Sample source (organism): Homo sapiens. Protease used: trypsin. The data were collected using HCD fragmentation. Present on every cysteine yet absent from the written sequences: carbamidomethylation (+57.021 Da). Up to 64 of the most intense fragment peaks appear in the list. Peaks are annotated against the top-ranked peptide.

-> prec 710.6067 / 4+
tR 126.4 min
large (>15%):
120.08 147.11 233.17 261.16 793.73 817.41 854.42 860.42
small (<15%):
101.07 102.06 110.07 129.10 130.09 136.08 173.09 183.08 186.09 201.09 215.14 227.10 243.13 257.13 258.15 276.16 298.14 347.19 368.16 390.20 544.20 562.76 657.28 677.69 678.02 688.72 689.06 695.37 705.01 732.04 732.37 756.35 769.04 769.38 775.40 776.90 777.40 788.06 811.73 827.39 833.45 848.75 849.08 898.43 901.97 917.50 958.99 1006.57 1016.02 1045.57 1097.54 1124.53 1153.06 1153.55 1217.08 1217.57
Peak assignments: y1 +K = 147.11, y2 +E = 276.16, y3 +A = 347.19, y8 = 917.50, y9 +Q = 1045.57, y13++ = 695.37, y14++ +Y = 776.90, y15++ +L = 833.45, y16++ +H = 901.97, y17++ +N = 958.99, y18++ +N = 1016.02, y19++ +Y = 1097.54, y19+++ = 732.04, y21+++ +GQ = 793.73, y22+++ +A = 817.41, y23+++ +E = 860.42, b2 +FI = 261.16, b3 +E = 390.20, b24+++ = 898.43, y1-H2O = 129.10, y1-NH3 = 130.09, y2-H2O = 258.15, y20-NH3++ = 1153.06, y22-NH3++ = 1217.08, a2 = 233.17, internal-EA-CO = 173.09, internal-EA-H2O = 183.08, internal-GQ = 186.09, internal-EA = 201.09, internal-IE-CO = 215.14, internal-IE = 243.13, internal-AGQ = 257.13, immonium Q = 101.07, immonium E = 102.06, immonium H = 110.07, immonium F = 120.08, immonium Y = 136.08, y19+++ isotope = 732.37, y14++ isotope = 777.40
Likeliest peptide: FIEAGQYNNHLYGTSVQSVREVAEK - 0.99
Elemental formula: C125H191N35O41 | Calculated mass: 2838.3937 Da | Error: +1.4 ppm | Matched intensity: 76% | Bond coverage: 15 of 24 | From protein: Disks large homolog 1 (DLG1, Q12959) | Residues: 778-802 | Protein's organism: Homo sapiens | Observed mass: 2838.398 Da | Order not fixed by the main ion series: F1-I2, G5-Q6, G13-V16, S18-V22